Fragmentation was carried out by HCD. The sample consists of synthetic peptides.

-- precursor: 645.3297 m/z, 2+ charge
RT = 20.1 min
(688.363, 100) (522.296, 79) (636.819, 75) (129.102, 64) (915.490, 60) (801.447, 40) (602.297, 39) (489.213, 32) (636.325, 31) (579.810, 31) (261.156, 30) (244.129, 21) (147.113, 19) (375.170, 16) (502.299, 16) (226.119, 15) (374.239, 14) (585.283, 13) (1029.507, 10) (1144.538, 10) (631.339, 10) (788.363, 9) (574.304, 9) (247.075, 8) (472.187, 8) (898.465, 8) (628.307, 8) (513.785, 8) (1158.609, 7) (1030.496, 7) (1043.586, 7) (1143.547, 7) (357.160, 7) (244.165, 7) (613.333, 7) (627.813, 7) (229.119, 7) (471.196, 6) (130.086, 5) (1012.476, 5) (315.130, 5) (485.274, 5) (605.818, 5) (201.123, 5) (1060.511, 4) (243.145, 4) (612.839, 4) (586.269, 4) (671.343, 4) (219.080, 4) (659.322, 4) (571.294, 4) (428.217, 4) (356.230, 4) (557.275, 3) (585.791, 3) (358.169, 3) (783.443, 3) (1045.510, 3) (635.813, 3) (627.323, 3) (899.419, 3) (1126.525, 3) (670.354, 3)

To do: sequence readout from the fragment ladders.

The precursor appears at m/z 645.3297 with charge 2+; its neutral mass is 1288.645 Da.

The y ions, taken from the C-terminus, build up from water plus a proton (19.018):
y1 147.113: +128.095 = K
y2 261.156: +114.043 = N
y3 374.239: +113.083 = L/I
y4 502.299: +128.060 = Q
y5 631.339: +129.040 = E
y6 688.363: +57.024 = G
y7 801.447: +113.084 = L/I
y8 915.490: +114.043 = N
y9 1043.586: +128.096 = K
y10 1158.609: +115.023 = D
Whole peptide (MH+) minus the last y ion: 131.04 = M

Here is the b series, read from the N-terminus and starting from a proton (1.007):
b2 247.075: +246.068 = a mass that would fit D + M
b3 375.170: +128.095 = K
b4 489.213: +114.043 = N
b5 602.297: +113.084 = L/I
b6 659.322: +57.025 = G
b7 788.363: +129.041 = E
b9 1029.507: +241.144 = a mass that would fit L/I + Q
b10 1143.547: +114.040 = N
Remaining mass between the last b ion and MH+ - H2O: 128.09 = K

We match the spectrum to MDKNIGEQLNK, calculated mass 1288.645 Da. The steps do not tell L from I, so the letters chosen there are not shown by the ladders.

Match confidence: confident, 99%
Identified fragments: 688.363 y6; 522.296 y9²⁺; 636.819 prec-NH3²⁺; 129.102 y1-H2O; 915.490 y8; 801.447 y7; 602.297 b5; 489.213 b4; 636.325 prec-H2O²⁺; 579.810 y10²⁺; 261.156 y2; 244.129 y2-NH3; 147.113 y1; 375.170 b3; 502.299 y4; 374.239 y3; 1029.507 b9; 631.339 y5; 788.363 b7; 574.304 a5; 247.075 b2; 472.187 b4-NH3; 898.465 y8-NH3; 513.785 y9-NH3²⁺; 1158.609 y10; 1043.586 y9; 1143.547 b10; 357.160 b3-H2O; 613.333 y5-H2O; 130.086 y1-NH3; 1012.476 b9-NH3; 315.130 internal GEQ; 485.274 y4-NH3; 243.145 y2-H2O; 671.343 y6-NH3; 219.080 a2; 659.322 b6; 571.294 y10-NH3²⁺; 428.217 internal IGEQ; 356.230 y3-H2O; 783.443 y7-H2O; 1126.525 b10-NH3; 670.354 y6-H2O